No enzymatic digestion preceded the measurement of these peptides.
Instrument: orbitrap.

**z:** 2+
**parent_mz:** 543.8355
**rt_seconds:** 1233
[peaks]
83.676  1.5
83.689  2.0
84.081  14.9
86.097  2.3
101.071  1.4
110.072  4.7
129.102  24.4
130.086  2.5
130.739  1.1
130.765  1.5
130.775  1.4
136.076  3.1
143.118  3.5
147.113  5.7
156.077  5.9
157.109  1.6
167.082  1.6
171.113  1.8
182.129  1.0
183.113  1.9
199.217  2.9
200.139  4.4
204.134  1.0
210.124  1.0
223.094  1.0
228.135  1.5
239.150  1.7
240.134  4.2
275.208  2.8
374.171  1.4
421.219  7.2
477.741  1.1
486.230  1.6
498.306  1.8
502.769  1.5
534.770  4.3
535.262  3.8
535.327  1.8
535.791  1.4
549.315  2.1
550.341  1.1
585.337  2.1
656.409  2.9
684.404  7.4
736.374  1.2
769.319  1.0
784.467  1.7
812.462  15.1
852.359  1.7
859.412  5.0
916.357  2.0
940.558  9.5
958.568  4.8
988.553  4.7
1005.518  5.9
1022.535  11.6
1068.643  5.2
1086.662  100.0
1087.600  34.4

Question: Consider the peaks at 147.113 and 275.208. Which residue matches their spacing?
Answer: Observed 128.095, residue mass 128.095, matched to lysine (K).

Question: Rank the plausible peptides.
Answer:
- RVLESVQKK (confident)

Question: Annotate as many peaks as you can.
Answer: 84.081 is imm. K-NH3, 86.097 is imm. L/I, 101.071 is imm. Q, 129.102 is y1-H2O, 130.086 is y1-NH3, 147.113 is y1, 239.150 is b2-NH3, 275.208 is y2, 498.306 is b4, 535.327 is p-NH3++, 585.337 is b5, 656.409 is a6, 684.404 is b6, 784.467 is a7, 812.462 is b7, 940.558 is b8, 1086.662 is p